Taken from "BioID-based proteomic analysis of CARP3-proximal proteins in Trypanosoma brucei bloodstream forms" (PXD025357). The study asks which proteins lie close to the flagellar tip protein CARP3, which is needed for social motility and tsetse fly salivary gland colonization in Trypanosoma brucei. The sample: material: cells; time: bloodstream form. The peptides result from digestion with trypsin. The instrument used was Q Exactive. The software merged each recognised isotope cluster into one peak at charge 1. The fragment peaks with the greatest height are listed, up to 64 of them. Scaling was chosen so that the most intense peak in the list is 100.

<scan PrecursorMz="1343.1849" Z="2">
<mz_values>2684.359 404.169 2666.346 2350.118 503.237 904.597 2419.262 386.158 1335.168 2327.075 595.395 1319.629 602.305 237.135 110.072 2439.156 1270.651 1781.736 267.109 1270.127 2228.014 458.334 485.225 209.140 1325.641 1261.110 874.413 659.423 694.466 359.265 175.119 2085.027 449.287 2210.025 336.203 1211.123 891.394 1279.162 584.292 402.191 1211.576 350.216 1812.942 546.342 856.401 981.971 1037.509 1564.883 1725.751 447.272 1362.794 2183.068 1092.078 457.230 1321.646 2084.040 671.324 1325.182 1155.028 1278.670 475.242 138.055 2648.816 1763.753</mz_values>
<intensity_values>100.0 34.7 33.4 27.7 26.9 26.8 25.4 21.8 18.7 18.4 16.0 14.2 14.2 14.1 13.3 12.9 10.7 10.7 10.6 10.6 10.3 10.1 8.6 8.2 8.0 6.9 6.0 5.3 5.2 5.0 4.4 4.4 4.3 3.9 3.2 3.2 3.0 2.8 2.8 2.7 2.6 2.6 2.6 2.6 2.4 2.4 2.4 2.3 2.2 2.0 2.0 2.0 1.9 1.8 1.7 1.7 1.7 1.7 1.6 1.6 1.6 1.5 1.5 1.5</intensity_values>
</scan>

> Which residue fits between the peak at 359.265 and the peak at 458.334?
The residue mass of valine (V) is 99.068, which matches the gap of 99.069.

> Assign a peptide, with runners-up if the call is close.
EHHVVSNASC[Carbamidomethyl]TTNC[Carbamidomethyl]LAPLVHVLVK (0.99)

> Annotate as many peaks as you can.
y3 (359.265), y4 (458.334), y5 (595.395), y6 (694.466), y8 (904.597), y12 (1362.794), y14 (1564.883), y19 (2084.040), y20^2 (1092.078), y22 (2419.262), y23^2 (1278.670), b2 (267.109), b3 (404.169), b4 (503.237), b5 (602.305), b8 (874.413), b16 (1781.736), b16^2 (891.394), b20 (2228.014), b21 (2327.075), b23^2 (1270.127), b3-H2O (386.158), b4-H2O (485.225), b5-H2O (584.292), b6-H2O (671.324), b8-H2O (856.401), b16-H2O (1763.753), b20-H2O (2210.025), b21-H2O^2 (1155.028), b22-H2O^2 (1211.576), b23-H2O^2 (1261.110), a4 (475.242), internal-HV-CO (209.140), internal-HV (237.135), internal-HVV (336.203), internal-LVH (350.216), internal-PLVH (447.272), internal-LVHV (449.287), internal-PLVHV (546.342), internal-PLVHVL (659.423), Imm-H (110.072), y23^2+i (1279.162)

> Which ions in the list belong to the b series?
b2, b3, b4, b5, b8, b16, b20, b21 and b23.

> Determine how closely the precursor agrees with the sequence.
With a calculated m/z of 1343.1836, the error comes to +1.0 ppm.

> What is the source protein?
Glyceraldehyde-3-phosphate dehydrogenase (Tb06.26G9.1050, Q586Z5), residues 200 to 223 (not unique: other genes encoding it, 1).